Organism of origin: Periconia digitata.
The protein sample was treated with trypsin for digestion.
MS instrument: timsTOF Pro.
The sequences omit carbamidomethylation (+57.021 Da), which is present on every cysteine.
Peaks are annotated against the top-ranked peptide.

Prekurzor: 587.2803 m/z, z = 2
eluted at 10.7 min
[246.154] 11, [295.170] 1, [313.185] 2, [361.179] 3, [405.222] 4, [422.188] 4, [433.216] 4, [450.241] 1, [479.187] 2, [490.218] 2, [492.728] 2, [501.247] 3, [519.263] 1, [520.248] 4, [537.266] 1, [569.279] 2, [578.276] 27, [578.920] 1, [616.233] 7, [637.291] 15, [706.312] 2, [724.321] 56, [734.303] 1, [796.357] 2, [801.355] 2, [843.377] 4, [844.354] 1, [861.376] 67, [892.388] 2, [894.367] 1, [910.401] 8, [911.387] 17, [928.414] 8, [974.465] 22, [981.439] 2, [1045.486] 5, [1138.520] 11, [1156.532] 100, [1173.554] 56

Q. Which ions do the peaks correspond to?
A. y2 = 246.15, y3 = 361.18, y4 = 490.22, y5 = 637.29, y6 = 724.32, y7 = 861.38, y8 = 974.47, y9 = 1045.49, b3 = 313.19, b4 = 450.24, b5 = 537.27, b8 = 928.41, y6-H2O = 706.31, y7-H2O = 843.38, y7-NH3 = 844.35, y7-H2O++ = 422.19, b3-H2O = 295.17, b4-NH3 = 433.22, b5-H2O = 519.26, b5-NH3 = 520.25, b7-NH3 = 796.36, b8-H2O = 910.40, b8-NH3 = 911.39, b9-H2O = 981.44, precursor-H2O++ = 578.28, precursor = 1173.55

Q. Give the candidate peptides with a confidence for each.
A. QAIHSFEDAR
Confidence: high
Other possibilities: -

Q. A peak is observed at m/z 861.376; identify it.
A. The annotation at m/z 861.376 is y7, which stands for the last 7 residues (HSFEDAR), charge 1+.

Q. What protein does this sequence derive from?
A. Serine/threonine-protein phosphatase (PDIGIT_LOCUS2691, A0A9W4U607), residues 494 to 503.